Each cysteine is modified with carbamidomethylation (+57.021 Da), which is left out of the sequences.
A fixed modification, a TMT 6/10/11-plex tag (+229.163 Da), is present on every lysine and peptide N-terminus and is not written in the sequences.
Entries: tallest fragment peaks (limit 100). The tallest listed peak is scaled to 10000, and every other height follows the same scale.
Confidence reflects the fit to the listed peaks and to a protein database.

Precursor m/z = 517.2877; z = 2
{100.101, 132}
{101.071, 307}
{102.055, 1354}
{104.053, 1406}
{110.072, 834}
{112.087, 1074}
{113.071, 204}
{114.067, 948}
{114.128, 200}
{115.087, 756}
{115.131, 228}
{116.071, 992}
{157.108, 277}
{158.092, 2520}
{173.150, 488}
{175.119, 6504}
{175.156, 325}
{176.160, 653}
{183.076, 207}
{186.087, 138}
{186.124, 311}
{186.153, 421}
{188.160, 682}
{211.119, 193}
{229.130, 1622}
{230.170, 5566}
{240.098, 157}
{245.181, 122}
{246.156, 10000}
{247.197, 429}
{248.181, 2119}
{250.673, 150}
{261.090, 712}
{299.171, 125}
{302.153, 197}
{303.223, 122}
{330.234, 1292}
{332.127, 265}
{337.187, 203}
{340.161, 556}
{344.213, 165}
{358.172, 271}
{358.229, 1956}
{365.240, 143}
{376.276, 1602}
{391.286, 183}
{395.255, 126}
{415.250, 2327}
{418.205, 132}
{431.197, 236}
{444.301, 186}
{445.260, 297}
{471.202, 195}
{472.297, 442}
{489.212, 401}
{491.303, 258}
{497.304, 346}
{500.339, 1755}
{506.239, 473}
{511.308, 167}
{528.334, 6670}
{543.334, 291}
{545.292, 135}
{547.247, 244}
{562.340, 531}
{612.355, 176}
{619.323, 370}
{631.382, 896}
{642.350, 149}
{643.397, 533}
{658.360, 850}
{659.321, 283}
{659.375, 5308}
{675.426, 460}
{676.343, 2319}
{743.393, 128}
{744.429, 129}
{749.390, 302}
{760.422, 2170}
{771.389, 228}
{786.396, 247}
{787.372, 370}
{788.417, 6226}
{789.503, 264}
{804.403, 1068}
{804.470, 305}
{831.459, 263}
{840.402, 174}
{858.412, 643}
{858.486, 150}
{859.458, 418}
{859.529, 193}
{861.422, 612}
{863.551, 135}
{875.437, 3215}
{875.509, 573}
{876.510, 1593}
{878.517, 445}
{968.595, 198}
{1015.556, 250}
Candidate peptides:
#1 QGLMEAR	99%
Modified residues: only the fixed ones; Theoretical neutral mass: 1032.5589 Da; Share of listed intensity explained: 69%; Bonds covered: 6 of 6; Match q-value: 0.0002
Peak identities: Imm-Q at 101.07, Imm-E at 102.06, Imm-M at 104.05, Imm-R-NH3 at 112.09, y_1-H2O at 157.11, y_1-NH3 at 158.09, y_1 at 175.12, y_2-NH3 at 229.13, whole tag at 230.17, y_2 at 246.16, internal-ME at 261.09, internal-GLM at 302.15, a_1 at 330.23, internal-MEA at 332.13, y_3-NH3 at 358.17, b_1 at 358.23, b_2 at 415.25, internal-GLME at 431.20, y_4-NH3 at 489.21, a_3 at 500.34, y_4 at 506.24, b_3-NH3 at 511.31, b_3 at 528.33, y_5 at 619.32, a_4 at 631.38, b_4-NH3 at 642.35, y_6-NH3 at 659.32, b_4 at 659.38, y_6 at 676.34, a_5 at 760.42, b_5-NH3 at 771.39, b_5 at 788.42, a_6 at 831.46, b_6 at 859.46

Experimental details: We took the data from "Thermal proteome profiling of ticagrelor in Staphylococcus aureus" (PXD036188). The sample analysed here came from Staphylococcus aureus. Two-dimensional thermal proteome profiling (temperature and ticagrelor concentration) was used to find proteins whose stability or abundance changes when Staphylococcus aureus lysate or live cells are exposed to the antiplatelet drug ticagrelor. This was part of a study of drug combinations in Gram-positive bacteria, where ticagrelor synergised with cationic antibiotics. Experimental condition: tmt mix: ticagrelor doses and temperatures (2D thermal proteome profiling). The proteins were cleaved with trypsin. Instrument = Q Exactive.